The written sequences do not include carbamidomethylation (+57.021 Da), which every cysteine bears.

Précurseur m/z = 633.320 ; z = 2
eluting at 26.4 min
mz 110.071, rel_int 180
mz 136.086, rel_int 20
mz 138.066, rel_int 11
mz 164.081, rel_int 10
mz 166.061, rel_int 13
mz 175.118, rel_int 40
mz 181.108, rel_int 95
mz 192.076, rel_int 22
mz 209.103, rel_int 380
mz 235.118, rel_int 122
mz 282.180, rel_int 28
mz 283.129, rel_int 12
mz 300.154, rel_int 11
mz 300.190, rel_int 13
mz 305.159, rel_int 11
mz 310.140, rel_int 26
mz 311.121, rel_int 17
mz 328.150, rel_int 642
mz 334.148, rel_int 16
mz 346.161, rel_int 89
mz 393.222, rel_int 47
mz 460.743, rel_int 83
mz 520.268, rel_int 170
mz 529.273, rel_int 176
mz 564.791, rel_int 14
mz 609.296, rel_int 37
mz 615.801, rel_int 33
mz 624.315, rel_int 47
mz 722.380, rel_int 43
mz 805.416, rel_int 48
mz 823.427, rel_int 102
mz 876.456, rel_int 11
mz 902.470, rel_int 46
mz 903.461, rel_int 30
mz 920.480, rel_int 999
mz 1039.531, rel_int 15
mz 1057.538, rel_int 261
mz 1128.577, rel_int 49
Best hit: HAHPTLSEAFR (99%)
Mods: none
Molecular formula: C56H84N18O16
Calculated mass: 1264.6313 Da
Explained intensity: 94%
Bond coverage: 8 of 10
Species: Homo sapiens
Measured neutral mass: 1264.625 Da
Order not fixed by the main ion series: S7-E8, A9-F10
Peak identities:
  920.48 y8
  328.15 b3-H2O
  209.10 b2
  1057.54 y9
  110.07 H immonium
  529.27 y9++
  520.27 y9-H2O++
  235.12 internal HP
  823.43 y7
  181.11 a2
  346.16 b3
  460.74 y8++
  1128.58 y10
  805.42 y7-H2O
  624.32 parent-H2O++
  393.22 y3
  902.47 y8-H2O
  722.38 y6
  175.12 y1
  609.30 y5
  903.46 y8-NH3
  1039.53 y9-H2O
  564.79 y10++

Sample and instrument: organism=Homo sapiens. Ions fragmented via HCD.